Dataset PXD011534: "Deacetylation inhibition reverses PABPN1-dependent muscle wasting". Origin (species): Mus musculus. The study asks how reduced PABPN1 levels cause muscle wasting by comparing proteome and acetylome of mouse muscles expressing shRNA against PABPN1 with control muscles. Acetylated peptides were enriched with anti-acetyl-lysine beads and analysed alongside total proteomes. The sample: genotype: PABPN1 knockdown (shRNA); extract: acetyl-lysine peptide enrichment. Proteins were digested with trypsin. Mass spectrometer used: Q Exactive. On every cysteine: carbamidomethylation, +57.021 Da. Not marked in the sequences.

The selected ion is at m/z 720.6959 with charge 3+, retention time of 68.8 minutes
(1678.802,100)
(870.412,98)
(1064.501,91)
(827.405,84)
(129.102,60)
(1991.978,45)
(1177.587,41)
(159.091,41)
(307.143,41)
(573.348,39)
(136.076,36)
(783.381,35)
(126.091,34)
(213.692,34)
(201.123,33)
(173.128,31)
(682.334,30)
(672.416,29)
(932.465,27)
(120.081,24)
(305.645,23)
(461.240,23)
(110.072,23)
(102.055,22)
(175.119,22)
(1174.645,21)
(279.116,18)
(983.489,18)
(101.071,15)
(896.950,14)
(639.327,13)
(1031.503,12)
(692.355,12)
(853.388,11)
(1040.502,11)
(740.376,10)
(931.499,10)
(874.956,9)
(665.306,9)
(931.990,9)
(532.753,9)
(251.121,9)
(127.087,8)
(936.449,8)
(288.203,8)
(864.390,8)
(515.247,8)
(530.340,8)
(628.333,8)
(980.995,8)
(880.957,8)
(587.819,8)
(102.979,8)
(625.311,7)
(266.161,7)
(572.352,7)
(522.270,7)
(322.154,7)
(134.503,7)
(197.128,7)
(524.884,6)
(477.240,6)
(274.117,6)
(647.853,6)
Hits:
* ISWYKEEQLLSTGFK[Carbamyl]CK (90%)
Modifications: carbamylation on K15 | Calculated monoisotopic mass: 2159.0721 Da | Precursor mass error: -2.9 ppm | Bond coverage: 9 of 16 | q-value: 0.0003 | Protein: Titin (Ttn, A2ASS6) | Order not fixed by the main ion series: I1-S2, W3-E7, F14-K15, C16-K17
Annotation: 101.071 [imm(Q)]; 102.055 [imm(E)]; 120.081 [imm(F)]; 129.102 [y1-H2O]; 136.076 [imm(Y)]; 159.091 [imm(W)]; 173.128 [a2]; 201.123 [b2]; 307.143 [y2]; 515.247 [internal-KEEQ]; 532.753 [b8++]; 625.311 [y4]; 665.306 [y5-NH3]; 682.334 [y5]; 783.381 [y6]; 853.388 [y7-NH3]; 870.412 [y7]; 936.449 [b7]; 983.489 [y8]; 1064.501 [b8]; 1177.587 [b9]